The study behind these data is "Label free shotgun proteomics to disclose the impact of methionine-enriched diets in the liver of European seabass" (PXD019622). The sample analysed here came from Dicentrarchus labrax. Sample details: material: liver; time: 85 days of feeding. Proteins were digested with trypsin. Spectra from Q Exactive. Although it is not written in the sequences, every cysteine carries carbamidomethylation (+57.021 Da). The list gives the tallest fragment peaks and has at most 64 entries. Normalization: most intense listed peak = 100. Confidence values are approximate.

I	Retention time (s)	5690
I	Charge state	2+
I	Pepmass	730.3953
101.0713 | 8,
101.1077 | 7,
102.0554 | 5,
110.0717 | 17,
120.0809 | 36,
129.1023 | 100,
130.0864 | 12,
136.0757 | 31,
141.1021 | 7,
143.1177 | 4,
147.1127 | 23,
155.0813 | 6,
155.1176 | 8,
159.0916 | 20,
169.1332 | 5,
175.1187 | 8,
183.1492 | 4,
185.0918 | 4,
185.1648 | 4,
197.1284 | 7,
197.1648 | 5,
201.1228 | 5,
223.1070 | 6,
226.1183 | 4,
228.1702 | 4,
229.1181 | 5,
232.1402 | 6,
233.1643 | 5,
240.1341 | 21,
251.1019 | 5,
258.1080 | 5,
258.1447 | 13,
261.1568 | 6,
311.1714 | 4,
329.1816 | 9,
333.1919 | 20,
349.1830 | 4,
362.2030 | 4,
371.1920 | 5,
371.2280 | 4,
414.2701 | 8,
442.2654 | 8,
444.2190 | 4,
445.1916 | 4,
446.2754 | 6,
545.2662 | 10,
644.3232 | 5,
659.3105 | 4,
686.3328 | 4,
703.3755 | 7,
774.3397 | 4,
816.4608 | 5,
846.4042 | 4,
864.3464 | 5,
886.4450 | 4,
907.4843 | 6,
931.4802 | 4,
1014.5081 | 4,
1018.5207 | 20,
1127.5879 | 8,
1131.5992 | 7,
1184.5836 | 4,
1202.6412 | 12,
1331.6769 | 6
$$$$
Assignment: KEAISDLEQLWK
Assignment confidence: 99%
Molecular formula: C66H106N16O21
Monoisotopic mass: 1458.7718 Da
Mass error: +2.9 ppm
Share of listed intensity explained: 59%
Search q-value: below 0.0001
Species: Dicentrarchus labrax
Ion assignments: 101.0713 -> immonium Q; 101.1077 -> a1; 102.0554 -> immonium E; 129.1023 -> y1-H2O; 130.0864 -> y1-NH3; 147.1127 -> y1; 159.0916 -> immonium W; 240.1341 -> b2-H2O; 258.1447 -> b2; 311.1714 -> b3-H2O; 329.1816 -> b3; 333.1919 -> y2; 371.1920 -> int LEQ; 414.2701 -> a4; 442.2654 -> b4; 445.1916 -> int SDLE; 446.2754 -> y3; 644.3232 -> b6; 703.3755 -> y5; 816.4608 -> y6; 886.4450 -> b8; 931.4802 -> y7; 1014.5081 -> b9; 1018.5207 -> y8; 1127.5879 -> b10; 1131.5992 -> y9; 1202.6412 -> y10; 1331.6769 -> y11